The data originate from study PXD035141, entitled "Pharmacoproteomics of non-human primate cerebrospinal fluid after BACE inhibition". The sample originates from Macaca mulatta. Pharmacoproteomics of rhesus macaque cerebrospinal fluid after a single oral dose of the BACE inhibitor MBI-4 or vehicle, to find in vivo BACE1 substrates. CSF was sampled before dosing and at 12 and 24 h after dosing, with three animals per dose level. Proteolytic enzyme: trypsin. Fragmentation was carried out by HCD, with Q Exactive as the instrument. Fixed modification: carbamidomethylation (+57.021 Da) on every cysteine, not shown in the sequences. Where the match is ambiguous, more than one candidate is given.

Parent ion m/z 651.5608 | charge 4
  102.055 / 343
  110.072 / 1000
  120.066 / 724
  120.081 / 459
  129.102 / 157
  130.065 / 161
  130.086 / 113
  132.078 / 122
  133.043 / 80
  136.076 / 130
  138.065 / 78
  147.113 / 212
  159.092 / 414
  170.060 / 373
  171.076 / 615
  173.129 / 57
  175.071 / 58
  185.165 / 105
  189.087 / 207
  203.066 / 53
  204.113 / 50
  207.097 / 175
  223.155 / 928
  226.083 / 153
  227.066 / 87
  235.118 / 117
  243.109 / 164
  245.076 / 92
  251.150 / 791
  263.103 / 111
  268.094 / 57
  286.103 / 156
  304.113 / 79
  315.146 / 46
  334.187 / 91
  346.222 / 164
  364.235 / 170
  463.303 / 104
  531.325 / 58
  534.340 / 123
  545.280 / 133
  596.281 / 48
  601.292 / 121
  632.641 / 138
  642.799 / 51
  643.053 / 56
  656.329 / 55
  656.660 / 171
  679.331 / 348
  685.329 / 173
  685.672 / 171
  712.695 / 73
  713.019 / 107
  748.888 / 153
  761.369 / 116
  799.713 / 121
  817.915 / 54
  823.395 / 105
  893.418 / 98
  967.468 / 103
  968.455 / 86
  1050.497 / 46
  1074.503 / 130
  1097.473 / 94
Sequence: HIIVACEGSPHVPVHFDASVEDST
Confidence in the match: confident
Modifications: only the fixed ones; Molecular formula: C113H171N31O38S; Precursor error: +0.7 ppm; Bonds covered: 14 of 23; Taxon: Macaca mulatta
Peak annotations: y1 120.066, y2 207.097, b2 251.150, b3 364.235, b4 463.303, b5 534.340, b9 967.468, b11++ 601.292, b14++ 748.888, b15+++ 545.280, b17+++ 632.641, b18+++ 656.329, b19+++ 685.329, b21+++ 761.369, b22+++ 799.713, y1-H2O 102.055, y2-H2O 189.087, y3-H2O 304.113, b3-H2O 346.222, a2 223.155, DS-CO internal 175.071, DS internal 203.066, ED-H2O internal 227.066, PH internal 235.118, ED internal 245.076, FD internal 263.103, PHV internal 334.187, PVHFD internal 596.281, immonium H 110.072, immonium F 120.081, immonium C(cam) 133.043